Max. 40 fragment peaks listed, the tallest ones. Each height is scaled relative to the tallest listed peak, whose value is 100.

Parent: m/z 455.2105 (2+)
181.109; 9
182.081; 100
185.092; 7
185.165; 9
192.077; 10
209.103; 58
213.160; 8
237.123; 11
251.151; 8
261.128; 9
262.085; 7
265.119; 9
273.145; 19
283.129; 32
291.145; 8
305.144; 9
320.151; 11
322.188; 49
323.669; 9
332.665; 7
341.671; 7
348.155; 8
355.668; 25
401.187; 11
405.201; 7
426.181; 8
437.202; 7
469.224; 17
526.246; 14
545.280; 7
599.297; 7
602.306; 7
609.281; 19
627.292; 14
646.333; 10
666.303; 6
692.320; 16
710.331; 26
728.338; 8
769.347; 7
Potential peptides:
- AHLM[Oxidation]GTTY [very strong, 99%]
Theoretical neutral mass: 908.4062 Da | Bonds covered: 6 of 7 | Observed mass: 908.406 Da
Matched peaks: 181.109 a2, 182.081 y1, 209.103 b2, 251.151 int HL, 261.128 int LM[Oxidation], 265.119 y2-H2O, 283.129 y2, 305.144 b6-H2O++, 322.188 b3, 355.668 b7-H2O++, 469.224 b4, 526.246 b5, 599.297 a6, 609.281 b6-H2O, 627.292 b6, 710.331 b7-H2O, 728.338 b7

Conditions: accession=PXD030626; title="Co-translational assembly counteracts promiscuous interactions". Sample species: Saccharomyces cerevisiae. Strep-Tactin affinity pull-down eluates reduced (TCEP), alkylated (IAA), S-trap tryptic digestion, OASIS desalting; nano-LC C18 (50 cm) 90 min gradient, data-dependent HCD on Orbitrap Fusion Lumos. Proteolytic enzyme: trypsin. Note that the instrument was Orbitrap Fusion Lumos. Fragment peaks have been charge-reduced to 1+ wherever their charge could be determined.